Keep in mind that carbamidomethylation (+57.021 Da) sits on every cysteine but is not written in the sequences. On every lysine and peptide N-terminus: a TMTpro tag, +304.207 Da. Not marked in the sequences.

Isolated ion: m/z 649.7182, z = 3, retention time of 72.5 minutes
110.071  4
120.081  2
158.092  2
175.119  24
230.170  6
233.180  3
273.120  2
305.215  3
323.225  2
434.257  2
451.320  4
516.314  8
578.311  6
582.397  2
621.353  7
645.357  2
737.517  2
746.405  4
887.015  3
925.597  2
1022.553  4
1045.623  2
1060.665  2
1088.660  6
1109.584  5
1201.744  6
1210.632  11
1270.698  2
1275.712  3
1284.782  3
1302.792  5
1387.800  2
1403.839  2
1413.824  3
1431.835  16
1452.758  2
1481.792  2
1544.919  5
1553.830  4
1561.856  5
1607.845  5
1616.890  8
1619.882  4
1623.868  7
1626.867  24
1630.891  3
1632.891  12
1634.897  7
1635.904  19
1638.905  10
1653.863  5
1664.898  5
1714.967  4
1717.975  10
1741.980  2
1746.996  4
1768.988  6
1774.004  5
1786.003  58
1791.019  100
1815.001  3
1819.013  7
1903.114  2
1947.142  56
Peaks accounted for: {"175.119": "y1", "516.314": "y4", "645.357": "y5", "746.405": "y6", "1022.553": "y8", "1109.584": "y9", "1210.632": "y10", "737.517": "b1", "925.597": "b3", "1088.660": "b4", "1201.744": "b5", "1302.792": "b6", "1431.835": "b7", "1544.919": "b8", "887.015": "b10(2+)", "158.092": "y1-NH3", "273.120": "y2-NH3", "1284.782": "b6-H2O", "1413.824": "b7-H2O", "1060.665": "a4", "1403.839": "a7", "1947.142": "p", "305.215": "whole tag"}
Candidates, best first:
1) KTSYLTELIDR (very strong)
Precursor error: -0.3 ppm | Explained intensity: 32% | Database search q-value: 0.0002 | Stretches of unproven order: I9-D10

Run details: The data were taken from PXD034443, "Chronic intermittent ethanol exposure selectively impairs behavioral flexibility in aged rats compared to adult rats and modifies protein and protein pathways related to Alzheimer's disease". The specimen is from Rattus norvegicus. The sample: material: hippocampus; time: young adult (8 weeks old at start); tmt mix: ethanol gavage and water gavage rats; fraction: 10. Peptides were produced with trypsin as the protease. Run on Q Exactive HF.